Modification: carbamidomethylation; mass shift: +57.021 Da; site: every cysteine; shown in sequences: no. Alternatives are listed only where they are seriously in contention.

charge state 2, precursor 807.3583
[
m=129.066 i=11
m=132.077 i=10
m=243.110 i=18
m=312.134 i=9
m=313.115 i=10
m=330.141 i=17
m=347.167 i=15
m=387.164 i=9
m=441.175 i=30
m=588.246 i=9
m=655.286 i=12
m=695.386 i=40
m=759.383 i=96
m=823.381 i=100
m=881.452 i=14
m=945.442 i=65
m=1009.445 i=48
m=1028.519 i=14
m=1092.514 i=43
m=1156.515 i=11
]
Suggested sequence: AGSNQFGEPASVM[+15.9949]M[+15.9949]R [90%]
Modified residues: oxidation on M13 and oxidation on M14; Chemical formula: C65H104N20O24S2; Error: +2.9 ppm; Share of listed intensity explained: 84%; Bond coverage: 6 of 14; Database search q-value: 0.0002; Order not fixed by the main ion series: A1-G2, S3-N4, G7-E8, P9-A10, S11-R15
Matched peaks: 129.066 b2; 243.110 int. NQ; 312.134 b4-H2O; 313.115 b4-NH3; 330.141 b4; 387.164 int. GSNQ; 441.175 b5-NH3; 588.246 b6-NH3; 655.286 y5; 759.383 y7-CH4SO; 823.381 y7; 945.442 y9-CH4SO; 1009.445 y9; 1092.514 y10-CH4SO; 1156.515 y10

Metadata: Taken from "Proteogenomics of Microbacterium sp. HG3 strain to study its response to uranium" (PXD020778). The material is from Microbacterium sp. Conditions of this sample: strain: HG3. The proteins underwent trypsin digestion. Spectra were acquired on Q Exactive HF.